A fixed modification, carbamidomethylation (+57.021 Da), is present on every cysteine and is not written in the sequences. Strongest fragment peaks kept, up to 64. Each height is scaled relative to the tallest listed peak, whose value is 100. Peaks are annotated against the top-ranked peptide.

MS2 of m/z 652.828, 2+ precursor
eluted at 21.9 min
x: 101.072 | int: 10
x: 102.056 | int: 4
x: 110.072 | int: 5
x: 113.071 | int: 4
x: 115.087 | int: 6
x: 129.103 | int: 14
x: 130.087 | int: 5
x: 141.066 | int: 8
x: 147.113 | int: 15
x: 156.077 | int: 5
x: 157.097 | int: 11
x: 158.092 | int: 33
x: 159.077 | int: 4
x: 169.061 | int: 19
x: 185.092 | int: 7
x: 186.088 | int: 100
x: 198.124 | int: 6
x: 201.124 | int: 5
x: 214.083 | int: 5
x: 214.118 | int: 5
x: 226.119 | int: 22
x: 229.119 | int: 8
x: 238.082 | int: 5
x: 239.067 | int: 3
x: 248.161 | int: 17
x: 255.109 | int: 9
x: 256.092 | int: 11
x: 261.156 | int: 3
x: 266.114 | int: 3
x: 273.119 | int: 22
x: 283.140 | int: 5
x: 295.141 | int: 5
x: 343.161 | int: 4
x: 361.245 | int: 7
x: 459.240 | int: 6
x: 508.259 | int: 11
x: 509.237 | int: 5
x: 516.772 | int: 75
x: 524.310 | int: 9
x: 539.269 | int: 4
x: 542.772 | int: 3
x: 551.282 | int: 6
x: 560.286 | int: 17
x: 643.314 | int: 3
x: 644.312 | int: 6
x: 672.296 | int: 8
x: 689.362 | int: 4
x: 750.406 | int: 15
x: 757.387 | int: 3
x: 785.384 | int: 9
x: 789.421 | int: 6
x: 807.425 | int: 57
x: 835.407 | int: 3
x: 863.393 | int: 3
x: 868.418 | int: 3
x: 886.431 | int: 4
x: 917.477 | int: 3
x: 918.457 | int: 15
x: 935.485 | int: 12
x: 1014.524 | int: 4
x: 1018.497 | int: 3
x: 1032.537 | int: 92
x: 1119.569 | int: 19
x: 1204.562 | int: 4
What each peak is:
186.088,b2
1032.537,y9
516.772,y9++
807.425,y7
158.092,a2
273.119,b3
226.119,internal-PQ
1119.569,y10
169.061,b2-NH3
560.286,y10++
248.161,y2
147.113,y1
918.457,y8-NH3
750.406,y6
129.103,y1-H2O
935.485,y8
256.092,b3-NH3
157.097,internal-SP-CO
508.259,y9-NH3++
101.072,Q immonium
255.109,b3-H2O
524.310,y4
141.066,internal-AS-H2O
672.296,internal-PQGPEY
361.245,y3
185.092,internal-SP
551.282,y10-H2O++
789.421,y7-H2O
644.312,p-NH3++
198.124,internal-PQ-CO
459.240,y8-H2O++
130.087,y1-NH3
283.140,internal-PQG
509.237,internal-PQGPE
1014.524,y9-H2O
159.077,internal-AS
102.056,E immonium
917.477,y8-H2O
Peptide candidates:
1. NASPQGPEYLTK - 0.99
Modified residues: none | Elemental formula: C57H89N15O20 | Calculated monoisotopic mass: 1303.6408 Da | Share of listed intensity explained: 86% | Bonds covered: 9 of 11 | Protein match: Leucyl aminopeptidase (GPY51_02070, A0A6L9JIU1) | Protein positions: 90-101 | Species: Photorhabdus laumondii | Order taken from the database: N1-A2, P7-E8

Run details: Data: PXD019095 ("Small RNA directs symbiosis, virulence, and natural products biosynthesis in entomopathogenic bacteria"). The sample comes from Photorhabdus laumondii. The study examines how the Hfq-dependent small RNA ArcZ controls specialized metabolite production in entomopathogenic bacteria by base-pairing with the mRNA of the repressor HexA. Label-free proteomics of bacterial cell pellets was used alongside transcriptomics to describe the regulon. Protease: trypsin. Tandem mass spectra were obtained on Q Exactive.